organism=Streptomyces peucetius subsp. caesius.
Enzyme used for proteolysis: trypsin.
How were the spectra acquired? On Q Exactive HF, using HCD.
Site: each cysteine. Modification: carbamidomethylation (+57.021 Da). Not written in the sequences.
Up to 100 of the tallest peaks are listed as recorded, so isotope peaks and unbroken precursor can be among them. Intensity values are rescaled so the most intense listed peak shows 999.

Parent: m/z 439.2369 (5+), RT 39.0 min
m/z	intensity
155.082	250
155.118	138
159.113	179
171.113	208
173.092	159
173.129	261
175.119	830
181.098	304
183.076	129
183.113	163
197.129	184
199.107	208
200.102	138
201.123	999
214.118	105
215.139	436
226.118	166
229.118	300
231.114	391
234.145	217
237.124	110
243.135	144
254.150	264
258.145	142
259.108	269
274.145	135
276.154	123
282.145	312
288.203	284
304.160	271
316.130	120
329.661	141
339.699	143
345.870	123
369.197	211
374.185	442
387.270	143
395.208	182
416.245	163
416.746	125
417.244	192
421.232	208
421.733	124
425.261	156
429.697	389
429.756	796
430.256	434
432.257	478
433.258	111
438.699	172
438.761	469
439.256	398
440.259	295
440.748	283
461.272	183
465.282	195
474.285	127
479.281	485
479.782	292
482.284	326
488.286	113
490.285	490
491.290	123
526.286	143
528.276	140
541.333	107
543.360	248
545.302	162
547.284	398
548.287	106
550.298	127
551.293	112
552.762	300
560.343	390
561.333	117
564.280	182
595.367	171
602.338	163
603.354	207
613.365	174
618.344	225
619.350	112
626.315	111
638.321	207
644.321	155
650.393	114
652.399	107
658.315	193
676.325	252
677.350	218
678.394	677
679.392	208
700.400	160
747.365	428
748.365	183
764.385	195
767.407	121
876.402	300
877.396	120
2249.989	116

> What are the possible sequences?
KGELIHPTVIDIEAEDKER
Estimated confidence: 0.99
Close rivals: -

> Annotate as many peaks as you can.
y1	175.12
y4^2+	274.15
y2	304.16
y5-H2O^2+	329.66
b6^2+	339.70
y6^2+	374.19
y7-H2O^2+	429.70
y3	432.26
y3 M+1	433.26
b9-H2O^2+	479.28
b9-H2O^2+ M+1	479.78
b9^2+	488.29
int. PTVID	526.29
b5	541.33
y4	547.28
y4 M+1	548.29
y9^2+	552.76
b11^2+	602.34
y5-H2O	658.32
y5	676.33
b6	678.39
b6 M+1	679.39
y6	747.37
y6 M+1	748.37
y7	876.40